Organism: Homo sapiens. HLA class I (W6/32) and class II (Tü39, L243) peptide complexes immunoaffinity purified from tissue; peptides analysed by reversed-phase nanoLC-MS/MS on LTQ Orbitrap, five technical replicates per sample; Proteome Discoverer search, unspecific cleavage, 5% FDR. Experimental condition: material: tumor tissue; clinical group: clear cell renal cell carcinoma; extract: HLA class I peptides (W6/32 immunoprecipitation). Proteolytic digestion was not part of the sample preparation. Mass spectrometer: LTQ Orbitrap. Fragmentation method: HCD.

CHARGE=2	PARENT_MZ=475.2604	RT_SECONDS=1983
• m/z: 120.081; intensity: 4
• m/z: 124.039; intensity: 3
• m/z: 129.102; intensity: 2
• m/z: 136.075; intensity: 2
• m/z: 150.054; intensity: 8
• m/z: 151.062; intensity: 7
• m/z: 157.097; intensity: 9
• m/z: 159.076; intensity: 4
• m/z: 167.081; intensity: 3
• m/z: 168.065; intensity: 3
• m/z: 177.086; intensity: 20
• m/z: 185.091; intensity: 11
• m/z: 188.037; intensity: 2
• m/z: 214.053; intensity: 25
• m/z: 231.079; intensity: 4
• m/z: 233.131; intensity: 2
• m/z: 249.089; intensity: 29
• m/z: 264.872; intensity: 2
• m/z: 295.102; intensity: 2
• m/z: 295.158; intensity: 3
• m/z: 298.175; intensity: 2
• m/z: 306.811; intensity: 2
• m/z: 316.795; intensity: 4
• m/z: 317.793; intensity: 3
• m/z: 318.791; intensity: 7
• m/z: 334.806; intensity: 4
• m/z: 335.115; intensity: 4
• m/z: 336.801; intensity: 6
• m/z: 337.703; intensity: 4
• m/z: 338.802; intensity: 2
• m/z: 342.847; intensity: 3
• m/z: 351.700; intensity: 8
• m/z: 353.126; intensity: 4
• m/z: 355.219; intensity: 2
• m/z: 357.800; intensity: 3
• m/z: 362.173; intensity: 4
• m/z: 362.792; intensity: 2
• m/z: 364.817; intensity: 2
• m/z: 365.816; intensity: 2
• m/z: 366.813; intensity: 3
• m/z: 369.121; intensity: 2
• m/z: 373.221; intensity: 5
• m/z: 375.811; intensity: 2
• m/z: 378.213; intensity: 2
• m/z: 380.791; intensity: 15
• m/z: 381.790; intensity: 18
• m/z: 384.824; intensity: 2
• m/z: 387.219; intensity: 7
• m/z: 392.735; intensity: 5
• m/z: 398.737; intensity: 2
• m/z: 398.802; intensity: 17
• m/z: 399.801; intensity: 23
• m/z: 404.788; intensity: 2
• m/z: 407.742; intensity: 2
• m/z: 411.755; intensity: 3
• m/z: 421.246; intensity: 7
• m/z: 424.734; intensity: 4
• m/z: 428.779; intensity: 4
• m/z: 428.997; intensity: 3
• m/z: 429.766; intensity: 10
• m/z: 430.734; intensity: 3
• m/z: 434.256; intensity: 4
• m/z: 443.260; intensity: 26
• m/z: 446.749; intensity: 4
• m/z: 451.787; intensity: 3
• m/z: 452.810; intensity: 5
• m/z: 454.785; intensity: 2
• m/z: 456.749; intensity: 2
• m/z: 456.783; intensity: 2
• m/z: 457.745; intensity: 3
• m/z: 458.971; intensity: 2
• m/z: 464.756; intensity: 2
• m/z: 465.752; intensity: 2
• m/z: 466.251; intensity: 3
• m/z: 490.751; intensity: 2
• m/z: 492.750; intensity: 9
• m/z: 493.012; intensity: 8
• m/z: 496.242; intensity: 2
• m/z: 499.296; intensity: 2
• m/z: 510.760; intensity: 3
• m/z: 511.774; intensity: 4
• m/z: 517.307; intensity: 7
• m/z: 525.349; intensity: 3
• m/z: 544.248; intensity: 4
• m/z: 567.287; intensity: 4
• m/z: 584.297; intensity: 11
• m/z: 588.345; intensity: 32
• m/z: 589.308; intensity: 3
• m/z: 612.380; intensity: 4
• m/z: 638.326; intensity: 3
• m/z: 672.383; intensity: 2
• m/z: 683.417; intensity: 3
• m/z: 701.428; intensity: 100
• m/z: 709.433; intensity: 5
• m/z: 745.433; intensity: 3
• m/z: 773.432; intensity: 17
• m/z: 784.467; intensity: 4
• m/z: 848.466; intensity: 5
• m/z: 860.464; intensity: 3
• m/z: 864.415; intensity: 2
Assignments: 159.08 -> y2-H2O, 177.09 -> y2, 185.09 -> b2-CH4SO, 231.08 -> b2-H2O, 249.09 -> b2, 295.16 -> b5^2, 298.18 -> b3-CH4SO, 351.70 -> b6^2, 362.17 -> b3, 378.21 -> b7-H2O^2, 387.22 -> b7^2, 392.74 -> y8-CH4SO^2, 424.73 -> y8^2, 430.73 -> b8^2, 443.26 -> p-CH4SO^2, 466.25 -> p-H2O^2, 499.30 -> y5-H2O, 517.31 -> y5, 588.35 -> y6, 589.31 -> b5, 683.42 -> y7-H2O, 701.43 -> y7, 709.43 -> b7-CH4SO, 745.43 -> a7, 773.43 -> b7, 784.47 -> y8-CH4SO, 848.47 -> y8, 860.46 -> b8
Sequence: TM[Oxidation]LARLASA
Posterior probability: 99%
Modified residues: oxidation on M2; Formula: C39H72N12O13S; Theoretical neutral mass: 948.5063 Da; Error: -0.0 ppm; Explained intensity: 49%; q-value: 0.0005; Source protein: Chondroitin sulfate proteoglycan 4 (CSPG4, Q6UVK1); Location: 21-29; Species: Homo sapiens; Measured neutral mass: 948.506 Da; Order not fixed by the main ion series: none